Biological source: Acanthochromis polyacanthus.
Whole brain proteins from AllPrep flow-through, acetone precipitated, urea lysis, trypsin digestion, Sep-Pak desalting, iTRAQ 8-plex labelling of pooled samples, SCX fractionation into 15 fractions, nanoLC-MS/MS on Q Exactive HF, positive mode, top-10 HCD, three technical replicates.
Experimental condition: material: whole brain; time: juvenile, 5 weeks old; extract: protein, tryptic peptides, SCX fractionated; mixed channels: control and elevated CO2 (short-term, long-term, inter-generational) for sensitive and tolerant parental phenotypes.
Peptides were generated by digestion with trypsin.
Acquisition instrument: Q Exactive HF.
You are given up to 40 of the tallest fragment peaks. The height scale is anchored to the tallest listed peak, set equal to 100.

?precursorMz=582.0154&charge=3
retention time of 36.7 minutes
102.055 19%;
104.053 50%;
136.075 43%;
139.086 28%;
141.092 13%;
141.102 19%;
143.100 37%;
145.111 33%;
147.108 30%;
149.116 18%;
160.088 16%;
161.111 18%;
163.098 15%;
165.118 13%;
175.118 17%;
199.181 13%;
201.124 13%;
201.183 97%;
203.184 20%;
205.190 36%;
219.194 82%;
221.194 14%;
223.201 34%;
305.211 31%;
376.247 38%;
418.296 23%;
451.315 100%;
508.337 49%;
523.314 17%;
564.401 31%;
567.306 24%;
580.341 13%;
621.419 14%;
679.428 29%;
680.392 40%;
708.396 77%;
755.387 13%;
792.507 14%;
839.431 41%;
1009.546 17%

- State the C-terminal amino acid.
  That is lysine (K).

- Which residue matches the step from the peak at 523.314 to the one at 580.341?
  Peak-to-peak difference 57.027; matches glycine (G), residue mass 57.021.

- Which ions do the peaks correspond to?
  104.053	Imm-M
305.211	cleaved tag
376.247	b_1
451.315	y_1
523.314	b_2
564.401	y_2
580.341	b_3
679.428	y_3
708.396	b_4
792.507	y_4
839.431	b_5

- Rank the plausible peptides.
  (itraq8)-AFGQMLLDLK(itraq8) (0.99)

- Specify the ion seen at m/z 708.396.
  At m/z 708.396 the ion is b_4, which denotes the first 4 residues (AFGQ), charge 1+.